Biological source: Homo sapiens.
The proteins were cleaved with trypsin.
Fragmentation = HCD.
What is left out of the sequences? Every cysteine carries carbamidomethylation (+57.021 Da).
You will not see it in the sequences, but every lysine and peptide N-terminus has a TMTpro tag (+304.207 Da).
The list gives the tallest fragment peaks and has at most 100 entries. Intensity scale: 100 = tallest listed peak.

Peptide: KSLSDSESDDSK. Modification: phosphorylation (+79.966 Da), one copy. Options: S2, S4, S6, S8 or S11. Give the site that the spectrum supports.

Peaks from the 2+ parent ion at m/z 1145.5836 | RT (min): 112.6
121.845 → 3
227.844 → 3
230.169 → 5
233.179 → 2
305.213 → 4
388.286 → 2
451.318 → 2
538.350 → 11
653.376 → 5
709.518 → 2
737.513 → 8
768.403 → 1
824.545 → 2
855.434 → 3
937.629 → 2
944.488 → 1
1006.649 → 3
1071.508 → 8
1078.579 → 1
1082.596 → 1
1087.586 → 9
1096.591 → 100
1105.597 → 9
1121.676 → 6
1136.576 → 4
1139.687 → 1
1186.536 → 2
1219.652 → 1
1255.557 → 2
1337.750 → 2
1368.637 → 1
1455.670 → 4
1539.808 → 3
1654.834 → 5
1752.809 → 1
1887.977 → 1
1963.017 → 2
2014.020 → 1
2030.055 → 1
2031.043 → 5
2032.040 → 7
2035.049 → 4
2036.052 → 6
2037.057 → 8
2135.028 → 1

The modification lies on S4, hence KSLS[+79.9663]DSESDDSK. The fragment evidence, b2 at 824.545 and b3 at 937.629, agrees with S4 but not with S2. The assignment to S4 agrees with y7 at 1071.508, y8 at 1186.536 and b5 at 1219.652, while the assignment to S6 does not. Agreement with y5 at 855.434, y7 at 1071.508 and y8 at 1186.536 is found for S4 but not for S8.

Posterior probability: 99%
Peak labels:
305.213,cleaved tag
451.318,y1
538.350,y2
653.376,y3
709.518,a1
737.513,b1
768.403,y4
824.545,b2
855.434,y5
937.629,b3
1006.649,b4-H3PO4
1071.508,y7
1096.591,p-H3PO4++
1121.676,b5-H3PO4
1136.576,p-H2O++
1186.536,y8
1219.652,b5
1255.557,y9-H3PO4
1337.750,b7-H3PO4
1368.637,y10-H3PO4
1455.670,y11-H3PO4
1539.808,b9-H3PO4
1654.834,b10-H3PO4
1752.809,b10